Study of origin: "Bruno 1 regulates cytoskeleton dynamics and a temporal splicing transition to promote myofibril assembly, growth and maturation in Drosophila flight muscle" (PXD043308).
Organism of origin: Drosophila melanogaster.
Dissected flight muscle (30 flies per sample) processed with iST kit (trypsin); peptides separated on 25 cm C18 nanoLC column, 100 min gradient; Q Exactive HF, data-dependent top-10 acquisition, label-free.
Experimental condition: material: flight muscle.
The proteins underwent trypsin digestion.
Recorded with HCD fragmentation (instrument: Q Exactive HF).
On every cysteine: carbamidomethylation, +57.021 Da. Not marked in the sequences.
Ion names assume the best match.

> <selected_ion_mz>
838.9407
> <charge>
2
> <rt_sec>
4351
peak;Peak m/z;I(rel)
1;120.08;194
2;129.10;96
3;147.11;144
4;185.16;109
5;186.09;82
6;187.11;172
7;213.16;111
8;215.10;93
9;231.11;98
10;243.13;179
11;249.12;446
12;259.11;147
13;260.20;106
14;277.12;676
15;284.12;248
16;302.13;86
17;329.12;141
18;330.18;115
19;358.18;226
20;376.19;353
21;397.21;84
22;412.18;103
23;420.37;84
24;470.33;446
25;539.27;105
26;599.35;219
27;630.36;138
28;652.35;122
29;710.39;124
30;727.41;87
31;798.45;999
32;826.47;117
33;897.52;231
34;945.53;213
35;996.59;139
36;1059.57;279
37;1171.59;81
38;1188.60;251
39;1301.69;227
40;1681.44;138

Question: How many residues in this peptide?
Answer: The peptide is 14 residues long.

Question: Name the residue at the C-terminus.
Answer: Lysine, symbol K.

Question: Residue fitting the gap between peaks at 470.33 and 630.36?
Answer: The distance between the peaks is 160.03, which fits the residue mass of cysteine (C) with carbamidomethylation, 160.03.

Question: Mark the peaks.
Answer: y1 +K 147.11, y2 +L 260.20, y4 +PL 470.33, y5 +C 630.36, y7 +PA 798.45, y8 +F 945.53, y9 +N 1059.57, y10 +E 1188.60, y11 +L 1301.69, b2 +EF 277.12, b3 +V 376.19, y1-H2O 129.10, y10-NH3 1171.59, b2-H2O 259.11, b3-H2O 358.18, a2 249.12, internal-VL-CO 185.16, internal-VL 213.16, internal-LE 243.13, internal-PACPL 539.27, internal-PACPLL 652.35, immonium F 120.08

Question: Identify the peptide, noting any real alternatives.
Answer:
#1 EFVLENFPACPLLK - very strong

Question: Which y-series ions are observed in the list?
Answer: y1, y2, y4, y5, y7, y8, y9, y10 and y11.

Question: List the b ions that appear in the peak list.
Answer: b2 and b3.

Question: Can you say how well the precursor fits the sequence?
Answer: Calculated m/z 838.9395 implies an error of +1.5 ppm.